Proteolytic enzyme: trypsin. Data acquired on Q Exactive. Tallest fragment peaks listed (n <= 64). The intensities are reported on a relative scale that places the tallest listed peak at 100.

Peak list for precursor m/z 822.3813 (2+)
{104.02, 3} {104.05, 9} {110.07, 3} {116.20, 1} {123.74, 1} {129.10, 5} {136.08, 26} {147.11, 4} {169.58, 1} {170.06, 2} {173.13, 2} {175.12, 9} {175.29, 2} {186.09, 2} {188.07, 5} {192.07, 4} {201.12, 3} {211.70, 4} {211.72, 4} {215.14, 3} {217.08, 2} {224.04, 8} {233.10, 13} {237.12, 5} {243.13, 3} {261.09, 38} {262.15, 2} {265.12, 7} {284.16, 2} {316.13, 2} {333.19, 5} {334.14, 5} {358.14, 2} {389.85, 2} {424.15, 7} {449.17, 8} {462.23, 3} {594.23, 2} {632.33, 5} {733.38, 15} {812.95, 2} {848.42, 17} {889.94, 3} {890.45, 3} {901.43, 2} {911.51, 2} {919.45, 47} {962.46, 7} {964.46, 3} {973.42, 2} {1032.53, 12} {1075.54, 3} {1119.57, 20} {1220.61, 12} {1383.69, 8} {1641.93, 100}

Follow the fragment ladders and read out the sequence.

The neutral mass is 1642.748 Da for the 2+ precursor at m/z 822.3813.

y-ion series, C-terminus onward, starting at 19.018 (water plus a proton):
y1 175.12: +156.10 = R
y2 262.15: +87.03 = S
y3 333.19: +71.04 = A
y4 462.23: +129.04 = E
y6 632.33: +170.10 = a gap, perhaps A + V, or G + L/I
y7 733.38: +101.05 = T
y8 848.42: +115.04 = D
y9 919.45: +71.03 = A
y10 1032.53: +113.08 = L/I
y11 1119.57: +87.04 = S
y12 1220.61: +101.04 = T
y13 1383.69: +163.08 = Y
Step from the final y ion to the whole peptide (MH+): 260.07 = a gap, perhaps E + M

b series, read from the N-terminus, beginning at a proton (1.007):
b2 261.09: +260.08 = a gap, perhaps E + M
b3 424.15: +163.06 = Y

Together the steps give [gap 260.08]YTSLADT[gap 170.10]EASR, with each open stretch written as its mass. I and L are not distinguished.

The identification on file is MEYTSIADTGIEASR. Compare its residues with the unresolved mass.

ME accounts for the 260.08 gap (calc. 260.083).
GI accounts for the 170.10 gap (calc. 170.106).
Peptide mass: 1642.751 Da (calculated).

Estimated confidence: high
Peak annotations:
104.05	immonium M
136.08	immonium Y
173.13	internal-SI-28
175.12	y1
201.12	internal-SI
215.14	internal-IE-28
217.08	internal-DT
233.10	a2
237.12	internal-YT-28
243.13	internal-IE
261.09	b2
262.15	y2
265.12	internal-YT
333.19	y3
424.15	b3
462.23	y4
594.23	b5-18
632.33	y6
733.38	y7
848.42	y8
901.43	y9-18
919.45	y9
1032.53	y10
1119.57	y11
1220.61	y12
1383.69	y13